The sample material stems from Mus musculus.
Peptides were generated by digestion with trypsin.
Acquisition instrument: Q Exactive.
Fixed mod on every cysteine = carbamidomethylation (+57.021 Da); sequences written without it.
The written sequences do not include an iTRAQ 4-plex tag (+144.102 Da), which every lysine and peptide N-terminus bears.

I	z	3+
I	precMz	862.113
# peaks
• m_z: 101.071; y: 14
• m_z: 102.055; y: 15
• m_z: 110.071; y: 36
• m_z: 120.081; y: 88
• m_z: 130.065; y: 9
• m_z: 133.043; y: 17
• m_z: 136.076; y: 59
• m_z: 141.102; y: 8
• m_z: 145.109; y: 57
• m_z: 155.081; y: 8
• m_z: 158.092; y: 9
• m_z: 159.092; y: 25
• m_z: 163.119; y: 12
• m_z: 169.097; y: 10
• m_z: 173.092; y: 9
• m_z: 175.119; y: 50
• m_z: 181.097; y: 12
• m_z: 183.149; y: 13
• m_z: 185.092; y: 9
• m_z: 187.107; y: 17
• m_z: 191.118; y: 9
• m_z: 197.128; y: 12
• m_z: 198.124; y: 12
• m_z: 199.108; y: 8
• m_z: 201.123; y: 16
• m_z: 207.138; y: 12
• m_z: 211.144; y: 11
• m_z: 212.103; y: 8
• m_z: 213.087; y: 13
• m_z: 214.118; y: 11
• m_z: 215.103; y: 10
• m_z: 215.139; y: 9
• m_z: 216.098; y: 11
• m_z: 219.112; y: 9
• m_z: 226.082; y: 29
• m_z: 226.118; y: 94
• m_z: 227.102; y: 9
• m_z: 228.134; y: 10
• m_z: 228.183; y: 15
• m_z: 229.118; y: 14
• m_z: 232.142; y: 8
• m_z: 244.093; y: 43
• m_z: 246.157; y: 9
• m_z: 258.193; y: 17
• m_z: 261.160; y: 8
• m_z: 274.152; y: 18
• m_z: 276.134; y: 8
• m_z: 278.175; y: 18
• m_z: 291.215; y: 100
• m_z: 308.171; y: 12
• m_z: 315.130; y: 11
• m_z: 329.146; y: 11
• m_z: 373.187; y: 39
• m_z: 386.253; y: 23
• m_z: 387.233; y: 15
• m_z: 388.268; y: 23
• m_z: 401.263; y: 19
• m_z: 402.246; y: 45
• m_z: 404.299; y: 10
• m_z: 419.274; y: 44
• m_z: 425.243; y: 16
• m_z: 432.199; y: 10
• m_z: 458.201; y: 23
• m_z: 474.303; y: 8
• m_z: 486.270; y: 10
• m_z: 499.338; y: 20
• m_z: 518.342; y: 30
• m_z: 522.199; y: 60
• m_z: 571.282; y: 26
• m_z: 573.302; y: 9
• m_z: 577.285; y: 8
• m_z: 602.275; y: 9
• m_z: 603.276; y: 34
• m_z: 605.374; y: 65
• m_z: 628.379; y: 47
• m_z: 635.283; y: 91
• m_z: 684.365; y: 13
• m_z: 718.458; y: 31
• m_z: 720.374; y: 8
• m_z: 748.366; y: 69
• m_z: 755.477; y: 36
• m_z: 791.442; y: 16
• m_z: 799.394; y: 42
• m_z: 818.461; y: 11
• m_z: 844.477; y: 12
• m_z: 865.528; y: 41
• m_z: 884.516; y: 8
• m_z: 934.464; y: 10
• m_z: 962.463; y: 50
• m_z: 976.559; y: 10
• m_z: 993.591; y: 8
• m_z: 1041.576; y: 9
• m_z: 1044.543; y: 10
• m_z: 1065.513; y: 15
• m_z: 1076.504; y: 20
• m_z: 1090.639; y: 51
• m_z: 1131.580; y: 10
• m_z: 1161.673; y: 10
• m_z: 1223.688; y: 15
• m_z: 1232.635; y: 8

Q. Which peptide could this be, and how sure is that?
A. DM[Oxidation]DLIDVNEAFAPQFLSVQK (0.99)

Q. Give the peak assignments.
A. 291.215 [y1] | 635.283 [b4] | 120.081 [imm. F] | 748.366 [b5] | 605.374 [y4] | 522.199 [b3] | 145.109 [cleaved tag] | 1090.639 [y8] | 962.463 [b7] | 402.246 [y2-NH3] | 419.274 [y2] | 799.394 [b6-CH4SO] | 865.528 [y6] | 373.187 [int. PQF] | 718.458 [y5] | 518.342 [y3] | 571.282 [b4-CH4SO] | 458.201 [b3-CH4SO] | 1076.504 [b8] | 401.263 [y2-H2O] | 102.055 [imm. E] | 101.071 [imm. Q] | 684.365 [b5-CH4SO] | 315.130 [int. NEA] | 329.146 [int. DVN] | 976.559 [y7-NH3] | 486.270 [int. PQFL] | 1161.673 [y9] | 934.464 [a7] | 573.302 [int. PQFLS] | 993.591 [y7] | 720.374 [a5] | 232.142 [a1]

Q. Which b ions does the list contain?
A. b3, b4, b5, b7 and b8.

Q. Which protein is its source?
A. 3-ketoacyl-CoA thiolase, mitochondrial (Acaa2, Q8BWT1), residues 313 to 332.

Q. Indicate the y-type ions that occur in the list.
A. y1, y2, y3, y4, y5, y6, y7, y8 and y9.

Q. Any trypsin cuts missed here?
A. Missed cleavages: none.